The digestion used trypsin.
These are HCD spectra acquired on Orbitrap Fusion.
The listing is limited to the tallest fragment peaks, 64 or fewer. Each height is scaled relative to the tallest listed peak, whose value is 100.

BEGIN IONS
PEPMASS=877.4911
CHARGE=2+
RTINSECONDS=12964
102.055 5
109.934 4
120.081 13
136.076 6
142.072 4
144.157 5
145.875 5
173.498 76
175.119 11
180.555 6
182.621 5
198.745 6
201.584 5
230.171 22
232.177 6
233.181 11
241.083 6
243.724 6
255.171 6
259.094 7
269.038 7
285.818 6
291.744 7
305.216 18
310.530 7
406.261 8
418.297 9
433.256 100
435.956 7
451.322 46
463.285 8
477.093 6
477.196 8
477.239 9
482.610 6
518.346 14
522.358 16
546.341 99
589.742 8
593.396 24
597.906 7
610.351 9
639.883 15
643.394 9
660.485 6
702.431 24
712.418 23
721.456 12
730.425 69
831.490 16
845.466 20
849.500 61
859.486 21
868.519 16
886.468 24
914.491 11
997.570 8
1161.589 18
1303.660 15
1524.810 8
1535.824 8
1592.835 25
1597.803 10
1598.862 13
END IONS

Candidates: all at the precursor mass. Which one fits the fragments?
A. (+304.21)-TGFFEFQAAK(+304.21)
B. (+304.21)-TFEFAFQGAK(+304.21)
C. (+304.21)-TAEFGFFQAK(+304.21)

Option A. Matches among the b and y ions: 12 for A, 4 for B and 4 for C.

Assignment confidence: high
Fragment matches:
- imm(E), 102.055
- imm(F), 120.081
- tag ion, 305.216
- b1, 406.261
- y1, 451.322
- b2, 463.285
- y2, 522.358
- y3, 593.396
- b3, 610.351
- y4, 721.456
- y5, 868.519
- b5, 886.468
- y6, 997.570
- b7, 1161.589
- b9, 1303.660